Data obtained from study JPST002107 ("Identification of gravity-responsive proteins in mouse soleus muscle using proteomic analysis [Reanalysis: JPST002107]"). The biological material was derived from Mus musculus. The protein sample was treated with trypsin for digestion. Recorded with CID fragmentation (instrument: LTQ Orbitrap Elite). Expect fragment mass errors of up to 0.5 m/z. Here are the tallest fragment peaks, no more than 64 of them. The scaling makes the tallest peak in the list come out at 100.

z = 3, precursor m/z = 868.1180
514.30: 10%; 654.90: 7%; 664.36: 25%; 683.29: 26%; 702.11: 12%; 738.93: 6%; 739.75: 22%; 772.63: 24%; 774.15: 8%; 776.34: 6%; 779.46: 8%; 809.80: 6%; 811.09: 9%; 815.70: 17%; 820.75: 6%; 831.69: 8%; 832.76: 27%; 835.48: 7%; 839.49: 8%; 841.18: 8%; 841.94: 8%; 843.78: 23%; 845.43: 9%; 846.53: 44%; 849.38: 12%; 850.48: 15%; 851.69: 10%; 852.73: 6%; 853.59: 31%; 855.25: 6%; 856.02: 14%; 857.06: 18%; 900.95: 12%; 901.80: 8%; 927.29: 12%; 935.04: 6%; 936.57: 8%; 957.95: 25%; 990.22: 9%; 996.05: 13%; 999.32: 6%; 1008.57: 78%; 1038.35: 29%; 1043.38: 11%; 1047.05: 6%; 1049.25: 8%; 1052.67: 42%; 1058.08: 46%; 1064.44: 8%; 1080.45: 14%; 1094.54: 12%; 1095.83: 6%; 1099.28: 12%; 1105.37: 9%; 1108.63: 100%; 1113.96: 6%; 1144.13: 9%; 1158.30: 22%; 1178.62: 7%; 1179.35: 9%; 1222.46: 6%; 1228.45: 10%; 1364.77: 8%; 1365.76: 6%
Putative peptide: not identified